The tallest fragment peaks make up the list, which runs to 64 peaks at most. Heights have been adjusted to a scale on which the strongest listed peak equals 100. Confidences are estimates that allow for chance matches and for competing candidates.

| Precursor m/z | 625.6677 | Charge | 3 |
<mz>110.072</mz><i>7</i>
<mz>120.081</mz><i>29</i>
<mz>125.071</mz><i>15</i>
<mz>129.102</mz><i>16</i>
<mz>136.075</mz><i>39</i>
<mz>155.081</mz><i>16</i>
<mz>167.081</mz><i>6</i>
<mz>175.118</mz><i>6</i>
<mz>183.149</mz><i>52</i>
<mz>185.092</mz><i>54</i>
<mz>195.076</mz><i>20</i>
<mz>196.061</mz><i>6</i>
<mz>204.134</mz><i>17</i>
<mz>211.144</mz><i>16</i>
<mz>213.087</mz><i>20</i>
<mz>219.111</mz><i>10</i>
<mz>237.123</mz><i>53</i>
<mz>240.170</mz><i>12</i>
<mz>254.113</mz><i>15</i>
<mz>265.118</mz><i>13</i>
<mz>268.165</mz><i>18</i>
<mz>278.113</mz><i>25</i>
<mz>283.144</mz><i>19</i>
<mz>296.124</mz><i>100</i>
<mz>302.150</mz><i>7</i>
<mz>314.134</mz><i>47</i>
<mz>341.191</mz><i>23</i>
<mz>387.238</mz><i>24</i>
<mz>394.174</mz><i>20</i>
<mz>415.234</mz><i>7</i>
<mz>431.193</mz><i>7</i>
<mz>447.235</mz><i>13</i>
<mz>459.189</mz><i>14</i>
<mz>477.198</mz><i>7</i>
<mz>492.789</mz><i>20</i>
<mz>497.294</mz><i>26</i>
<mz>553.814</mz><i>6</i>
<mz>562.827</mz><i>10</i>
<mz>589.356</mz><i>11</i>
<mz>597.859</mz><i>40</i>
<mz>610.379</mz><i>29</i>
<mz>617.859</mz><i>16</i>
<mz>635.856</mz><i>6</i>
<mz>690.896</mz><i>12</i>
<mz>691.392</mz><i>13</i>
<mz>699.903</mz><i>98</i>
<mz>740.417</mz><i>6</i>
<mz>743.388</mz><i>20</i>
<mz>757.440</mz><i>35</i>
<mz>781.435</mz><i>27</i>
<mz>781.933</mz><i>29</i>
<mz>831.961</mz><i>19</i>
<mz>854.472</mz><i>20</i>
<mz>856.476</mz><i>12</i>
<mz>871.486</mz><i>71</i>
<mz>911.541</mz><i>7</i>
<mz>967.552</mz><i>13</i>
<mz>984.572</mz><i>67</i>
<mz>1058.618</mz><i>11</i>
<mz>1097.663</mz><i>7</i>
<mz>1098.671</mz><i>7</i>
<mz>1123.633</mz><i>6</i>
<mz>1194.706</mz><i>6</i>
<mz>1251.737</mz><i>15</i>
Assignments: 110.07 imm(H), 120.08 imm(F), 129.10 y1-H2O, 136.08 imm(Y), 155.08 internal GP, 183.15 internal PI-CO, 185.09 a2, 195.08 b2-H2O, 204.13 y2, 211.14 internal PI, 213.09 b2, 237.12 internal TY-CO, 265.12 internal TY, 268.17 internal GPI, 296.12 b3-H2O, 302.15 internal FGP, 314.13 b3, 341.19 y3, 415.23 internal FGPI, 459.19 b4-H2O, 477.20 b4, 492.79 y8++, 497.29 y4, 597.86 y10++, 610.38 y5, 617.86 y11-NH3++, 691.39 y12-NH3++, 699.90 y12++, 740.42 y6-NH3, 757.44 y6, 781.44 y13++, 781.93 y13++ M+1, 831.96 y14++, 854.47 y7-NH3, 871.49 y7, 967.55 y8-NH3, 984.57 y8, 1097.66 y9, 1098.67 y9 M+1, 1194.71 y10, 1251.74 y11
Plausible peptides:
* DPTYFGPILNFLRHGK: 99%
Monoisotopic mass: 1873.9839 Da; Share of listed intensity explained: 80%; Bonds covered: 13 of 15; From protein: BTB/POZ domain-containing protein KCTD17 (KCTD17, Q8N5Z5); Protein's organism: Homo sapiens; Measured neutral mass: 1873.981 Da; Residues whose order the peaks leave open: D1-P2, G15-K16

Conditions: The analysed material came from Homo sapiens. Proteolytic enzyme: trypsin. How were the ions fragmented? By HCD.